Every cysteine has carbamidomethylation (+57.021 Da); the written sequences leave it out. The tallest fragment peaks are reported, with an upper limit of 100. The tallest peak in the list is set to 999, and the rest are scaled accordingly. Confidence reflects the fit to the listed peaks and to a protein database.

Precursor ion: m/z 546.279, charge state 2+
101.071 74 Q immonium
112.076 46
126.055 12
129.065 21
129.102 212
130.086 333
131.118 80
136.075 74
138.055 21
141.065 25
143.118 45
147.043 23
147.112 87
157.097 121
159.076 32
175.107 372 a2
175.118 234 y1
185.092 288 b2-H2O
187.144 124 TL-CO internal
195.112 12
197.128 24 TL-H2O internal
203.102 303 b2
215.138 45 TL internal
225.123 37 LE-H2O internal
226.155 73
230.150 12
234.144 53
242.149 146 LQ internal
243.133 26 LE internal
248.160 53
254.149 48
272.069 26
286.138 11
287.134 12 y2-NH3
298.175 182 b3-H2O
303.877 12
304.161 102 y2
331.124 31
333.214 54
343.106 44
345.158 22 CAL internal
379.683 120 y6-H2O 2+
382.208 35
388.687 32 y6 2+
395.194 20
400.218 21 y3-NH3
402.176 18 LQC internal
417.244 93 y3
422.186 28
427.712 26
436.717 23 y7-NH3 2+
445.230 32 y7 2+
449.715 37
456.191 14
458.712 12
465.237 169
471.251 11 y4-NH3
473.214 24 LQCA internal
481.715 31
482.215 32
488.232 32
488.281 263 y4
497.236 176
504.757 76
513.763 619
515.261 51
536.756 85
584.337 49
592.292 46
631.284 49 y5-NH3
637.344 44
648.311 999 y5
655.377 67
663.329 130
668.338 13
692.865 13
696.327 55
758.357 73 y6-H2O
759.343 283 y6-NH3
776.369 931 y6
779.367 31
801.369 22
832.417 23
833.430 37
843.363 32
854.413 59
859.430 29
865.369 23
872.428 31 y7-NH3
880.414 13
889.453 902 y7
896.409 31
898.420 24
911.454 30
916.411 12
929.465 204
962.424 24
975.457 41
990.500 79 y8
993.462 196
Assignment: TTLQCALER
Confidence: secure
Modified residues: only the fixed ones
Formula: C44H78N14O16S
Matched intensity: 58%
Backbone bonds with an ion: 8 of 8
Protein: F-box only protein 40 (FBXO40, Q9UH90)
Taxon: Homo sapiens
Precursor neutral mass: 1090.543 Da
Residues whose order the peaks leave open: none
Probable co-eluting peptide: KADIGVAM[+15.9949]GIAGSDVSK (3+), giving y1 147.112, y2 234.144, y3 333.214, b6 584.337, y6 592.292, b7 655.377, y7 663.329, y9 833.430, b9 859.430

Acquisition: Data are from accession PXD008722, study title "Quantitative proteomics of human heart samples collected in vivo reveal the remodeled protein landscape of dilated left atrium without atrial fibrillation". The biological source of the sample is Homo sapiens. Sample conditions: material: right atrium biopsy; clinical group: mitral valve regurgitation; fraction: 2. Proteolytic enzyme: trypsin. Instrument: Q Exactive, HCD.